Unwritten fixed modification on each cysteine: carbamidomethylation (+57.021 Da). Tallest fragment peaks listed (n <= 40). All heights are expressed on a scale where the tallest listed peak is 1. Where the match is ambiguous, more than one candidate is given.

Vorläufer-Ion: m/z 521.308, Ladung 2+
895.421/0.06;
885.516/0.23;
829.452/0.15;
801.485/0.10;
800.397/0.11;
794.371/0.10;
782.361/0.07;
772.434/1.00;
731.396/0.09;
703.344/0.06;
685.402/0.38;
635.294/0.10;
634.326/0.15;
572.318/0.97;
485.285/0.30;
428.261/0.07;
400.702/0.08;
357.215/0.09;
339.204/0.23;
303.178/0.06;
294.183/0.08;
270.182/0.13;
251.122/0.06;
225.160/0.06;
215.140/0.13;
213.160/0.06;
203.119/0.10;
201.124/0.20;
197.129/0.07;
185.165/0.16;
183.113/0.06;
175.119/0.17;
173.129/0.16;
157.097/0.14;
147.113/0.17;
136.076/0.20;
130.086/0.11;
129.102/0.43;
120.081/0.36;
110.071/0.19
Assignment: GVISISGGPVR (almost certain, 99%)
Modified residues: none | Calculated monoisotopic mass: 1040.5978 Da | Intensity explained: 65% | Bond coverage: 7 of 10 | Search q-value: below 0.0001 | Protein's organism: Zalophus californianus | Stretches of unproven order: G1-V2, G8-V10
What each peak is:
* 129.102 = a2
* 157.097 = b2
* 173.129 = internal-IS-28
* 175.119 = y1
* 183.113 = internal-IS-18
* 185.165 = internal-VI-28
* 197.129 = internal-PV
* 201.124 = internal-IS
* 213.160 = internal-VI
* 270.182 = b3
* 339.204 = b4-18
* 357.215 = b4
* 428.261 = y4
* 485.285 = y5
* 572.318 = y6
* 685.402 = y7
* 772.434 = y8
* 885.516 = y9

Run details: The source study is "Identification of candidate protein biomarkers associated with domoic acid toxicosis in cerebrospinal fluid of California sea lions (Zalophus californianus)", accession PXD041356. Sample organism: Zalophus californianus. Proteomics of cerebrospinal fluid from stranded California sea lions to find candidate biomarkers of domoic acid toxicosis. Animals were grouped as acute toxicosis (n=8), chronic toxicosis (n=19) or no toxicosis (n=13), with 40 post-mortem CSF samples analysed label-free. Sample conditions: material: cerebrospinal fluid; setting: stranded animals in rehabilitation, collected post-mortem. The protein sample was treated with trypsin for digestion. Acquisition was done on Orbitrap Fusion Lumos.